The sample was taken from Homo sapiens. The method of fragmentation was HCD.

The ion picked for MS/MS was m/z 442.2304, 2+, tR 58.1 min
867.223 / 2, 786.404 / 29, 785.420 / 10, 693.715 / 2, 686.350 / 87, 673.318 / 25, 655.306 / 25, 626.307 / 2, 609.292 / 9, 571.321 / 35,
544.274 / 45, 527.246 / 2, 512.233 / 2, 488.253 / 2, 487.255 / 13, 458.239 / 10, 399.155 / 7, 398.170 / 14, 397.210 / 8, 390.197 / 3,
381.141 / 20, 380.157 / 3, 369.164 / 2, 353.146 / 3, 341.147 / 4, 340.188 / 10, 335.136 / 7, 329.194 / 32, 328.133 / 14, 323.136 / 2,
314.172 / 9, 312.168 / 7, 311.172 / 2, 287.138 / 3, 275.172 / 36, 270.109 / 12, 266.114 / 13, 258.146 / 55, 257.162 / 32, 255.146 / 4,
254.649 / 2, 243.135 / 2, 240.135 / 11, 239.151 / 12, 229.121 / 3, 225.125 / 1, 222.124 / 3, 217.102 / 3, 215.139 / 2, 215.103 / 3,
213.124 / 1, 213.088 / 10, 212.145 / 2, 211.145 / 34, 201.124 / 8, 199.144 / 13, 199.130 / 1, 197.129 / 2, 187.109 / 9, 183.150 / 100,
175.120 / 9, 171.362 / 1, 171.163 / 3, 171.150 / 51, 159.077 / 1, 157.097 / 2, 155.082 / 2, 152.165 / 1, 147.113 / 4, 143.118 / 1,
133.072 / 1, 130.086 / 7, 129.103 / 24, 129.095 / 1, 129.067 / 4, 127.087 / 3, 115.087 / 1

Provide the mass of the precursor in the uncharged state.
The expression (m/z − 1.00728) × 2 evaluates to 882.446 Da.

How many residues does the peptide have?
Number of residues: 8.

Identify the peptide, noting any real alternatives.
1. PLEGPDQK, probability 99%

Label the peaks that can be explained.
127.09: internal-GP-CO | 129.10: y1-H2O | 130.09: y1-NH3 | 147.11: y1 | 155.08: internal-GP | 183.15: a2 | 211.15: b2 | 213.09: internal-PD | 215.14: internal-LE-CO | 225.13: internal-LE-H2O | 243.14: internal-LE | 257.16: y2-H2O | 258.15: y2-NH3 | 270.11: internal-GPD | 275.17: y2 | 340.19: b3 | 341.15: internal-PDQ | 390.20: y3 | 397.21: b4 | 398.17: internal-GPDQ | 399.16: internal-EGPD | 487.26: y4 | 527.25: y5-NH3 | 544.27: y5 | 609.29: b6 | 655.31: y6-H2O | 673.32: y6 | 786.40: y7

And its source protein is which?
Acyl-coenzyme A thioesterase 1 (ACOT1, Q86TX2), residues 299 to 306 (other genes whose proteins hold it: 1).

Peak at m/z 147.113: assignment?
The ion at m/z 147.113 is y1, corresponding to the last residue (K), charge 1+.

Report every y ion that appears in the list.
y1, y2, y3, y4, y5, y6 and y7.